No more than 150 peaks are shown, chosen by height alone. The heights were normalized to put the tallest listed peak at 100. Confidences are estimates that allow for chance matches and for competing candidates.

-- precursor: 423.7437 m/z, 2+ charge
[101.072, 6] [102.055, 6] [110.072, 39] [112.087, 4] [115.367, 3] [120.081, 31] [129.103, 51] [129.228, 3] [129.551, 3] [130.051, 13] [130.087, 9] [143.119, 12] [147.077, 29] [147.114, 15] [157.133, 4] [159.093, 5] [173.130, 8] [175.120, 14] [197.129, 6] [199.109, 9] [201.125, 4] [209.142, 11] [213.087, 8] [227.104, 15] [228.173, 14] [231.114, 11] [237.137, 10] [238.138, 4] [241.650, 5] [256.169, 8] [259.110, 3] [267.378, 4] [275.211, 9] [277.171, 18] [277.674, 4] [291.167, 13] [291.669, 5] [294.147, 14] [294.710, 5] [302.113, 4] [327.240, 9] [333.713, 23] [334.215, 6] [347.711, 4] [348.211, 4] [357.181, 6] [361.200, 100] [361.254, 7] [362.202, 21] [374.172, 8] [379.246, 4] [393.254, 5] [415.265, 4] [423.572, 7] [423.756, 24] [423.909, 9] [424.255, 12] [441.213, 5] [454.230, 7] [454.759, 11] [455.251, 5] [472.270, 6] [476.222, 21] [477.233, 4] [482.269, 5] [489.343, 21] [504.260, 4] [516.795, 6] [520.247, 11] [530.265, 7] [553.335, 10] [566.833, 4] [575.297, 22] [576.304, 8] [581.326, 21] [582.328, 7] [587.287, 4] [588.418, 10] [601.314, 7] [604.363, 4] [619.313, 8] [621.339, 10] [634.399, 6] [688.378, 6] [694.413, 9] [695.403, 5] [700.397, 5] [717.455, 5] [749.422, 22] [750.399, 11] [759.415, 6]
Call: VKVPEFQ
Certainty: likely, 75%
Fragment matches: imm Q 101.072 | imm E 102.055 | imm F 120.081 | y1-NH3 130.051 | y1 147.077 | b2 228.173 | b5 2+ 277.171 | b5 2+ isotope 277.674 | y2 294.147 | b3 327.240 | y4 520.247 | b5 553.335 | y5 619.313 | b6 700.397

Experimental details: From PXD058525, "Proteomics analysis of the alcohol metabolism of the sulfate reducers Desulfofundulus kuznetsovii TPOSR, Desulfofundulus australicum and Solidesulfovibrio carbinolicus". The sample: material: cells; genotype: wild type; treatment: electron donor: methanol; dose: 20 mM; medium: sulfate basal medium with cobalt and vitamin B12; time: mid-exponential phase. The proteins were cleaved with trypsin. Setup: Orbitrap Exploris 480, HCD.